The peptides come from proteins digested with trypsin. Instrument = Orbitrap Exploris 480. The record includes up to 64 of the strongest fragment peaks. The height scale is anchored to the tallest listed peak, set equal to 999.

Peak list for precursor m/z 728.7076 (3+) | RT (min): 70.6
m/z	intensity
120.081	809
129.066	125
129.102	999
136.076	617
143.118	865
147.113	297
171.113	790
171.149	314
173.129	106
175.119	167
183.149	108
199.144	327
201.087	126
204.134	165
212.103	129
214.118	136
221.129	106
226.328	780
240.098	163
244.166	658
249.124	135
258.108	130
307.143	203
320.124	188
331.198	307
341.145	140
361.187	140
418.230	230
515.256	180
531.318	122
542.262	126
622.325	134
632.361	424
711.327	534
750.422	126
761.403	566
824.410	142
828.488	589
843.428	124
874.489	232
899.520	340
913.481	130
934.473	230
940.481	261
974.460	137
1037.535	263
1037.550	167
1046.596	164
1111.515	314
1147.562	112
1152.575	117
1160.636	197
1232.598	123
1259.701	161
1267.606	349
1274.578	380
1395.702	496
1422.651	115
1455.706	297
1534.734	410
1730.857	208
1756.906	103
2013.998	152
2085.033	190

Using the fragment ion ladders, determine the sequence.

The precursor appears at m/z 728.7076 with charge 3+; its neutral mass is 2183.101 Da.

Beginning at water plus a proton (19.018), read the y ions from the C-terminus:
y1 147.113: +128.095 = K
y2 244.166: +97.053 = P
y3 331.198: +87.032 = S
y4 418.230: +87.032 = S
y5 531.318: +113.088 = L/I
y6 632.361: +101.043 = T
y7 761.403: +129.042 = E
y8 874.489: +113.086 = L/I
y9 1037.550: +163.061 = Y
y10 1152.575: +115.025 = D
y11 1267.606: +115.031 = D
y12 1395.702: +128.096 = K
y(n) 1756.906: +361.204 = residues not identified by this step
y(n) 2013.998: +257.092 = a gap (could be C(+57.02) + P, or E + Q, in either order)
y(n) 2085.033: +71.035 = A
From the final y ion to the full peptide (MH+): 99.08 = V

b series read N-terminus first; origin at a proton (1.007):
b2 171.113: +170.106 = a gap (could be A + V, or G + L/I, in either order)
b(n) 1147.562: +976.449 = residues not identified by this step

What the steps support is VA(257.092 Da)(361.204 Da)KDDYLETLSSPK; they leave the rest open. L = Leu or Ile.

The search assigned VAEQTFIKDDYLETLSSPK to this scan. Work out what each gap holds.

Gap 257.092 -> EQ (257.101)
Gap 361.204 -> TFI (361.200)
Its calculated mass is 2183.100 Da, and the precursor gives 2183.101.

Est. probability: 0.99
Fragment matches:
120.081	imm. F
129.102	y1-H2O
136.076	imm. Y
143.118	a2
147.113	y1
171.113	b2
201.087	int(AE)
221.129	int(TF-CO)
240.098	int(EQ-H2O)
244.166	y2
249.124	int(TF)
258.108	int(EQ)
331.198	y3
418.230	y4
531.318	y5
632.361	y6
761.403	y7
874.489	y8
934.473	y16-NH3²⁺
1037.550	y9
1147.562	b10
1152.575	y10
1267.606	y11
1395.702	y12
1534.734	b13-H2O
1756.906	y15
2013.998	y17
2085.033	y18
Likely also present: YLRAEPEDHYFLLTEPPLNTPENR, 4+, precursor 729.36. Ions: y1 175.119, y4 515.256, y7 843.428, y8 940.481, b8 974.460, y9 1037.535, b9 1111.515, b10 1274.578